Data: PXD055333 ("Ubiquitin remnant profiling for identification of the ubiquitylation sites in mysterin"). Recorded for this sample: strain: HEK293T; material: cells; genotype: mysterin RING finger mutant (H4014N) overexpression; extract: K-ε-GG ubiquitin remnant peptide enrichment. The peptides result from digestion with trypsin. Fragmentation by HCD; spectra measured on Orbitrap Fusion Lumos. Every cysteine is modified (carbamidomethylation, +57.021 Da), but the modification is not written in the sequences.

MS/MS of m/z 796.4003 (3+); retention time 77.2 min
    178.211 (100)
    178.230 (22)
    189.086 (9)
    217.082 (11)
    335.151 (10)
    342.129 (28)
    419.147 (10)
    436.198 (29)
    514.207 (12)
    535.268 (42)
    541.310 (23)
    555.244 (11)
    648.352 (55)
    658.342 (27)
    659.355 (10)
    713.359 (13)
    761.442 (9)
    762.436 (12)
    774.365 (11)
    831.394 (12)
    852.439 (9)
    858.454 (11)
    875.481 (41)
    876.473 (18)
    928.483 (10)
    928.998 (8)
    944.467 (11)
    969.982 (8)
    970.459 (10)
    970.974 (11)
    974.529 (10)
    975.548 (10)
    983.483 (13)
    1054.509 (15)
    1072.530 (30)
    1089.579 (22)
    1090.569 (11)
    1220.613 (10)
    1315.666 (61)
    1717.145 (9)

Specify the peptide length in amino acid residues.
Peptide length = 20 residues.

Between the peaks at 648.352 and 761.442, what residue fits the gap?
For a gap of 113.090, the match is leucine or isoleucine (L/I), with residue mass 113.084.

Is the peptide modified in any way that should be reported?
Yes. The peptide carries the following: a diglycine remnant of ubiquitin on K6.

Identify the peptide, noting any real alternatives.
SEDSIK[GG]GLQPEDVNLLVTCR (prob. 0.99)

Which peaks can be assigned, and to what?
a2 at 189.086 | b2 at 217.082 | y2 at 335.151 | internal PED at 342.129 | b4 at 419.147 | y3 at 436.198 | b5-18 at 514.207 | y4 at 535.268 | internal K[GG]GLQ at 541.310 | internal PEDVN at 555.244 | y5 at 648.352 | y11^2+ at 658.342 | y12-18^2+ at 713.359 | y6 at 761.442 | b6 at 774.365 | b7 at 831.394 | y7-17 at 858.454 | y7 at 875.481 | y15^2+ at 928.483 | b8 at 944.467 | y8 at 974.529 | b9-18 at 1054.509 | b9 at 1072.530 | y9 at 1089.579 | y11 at 1315.666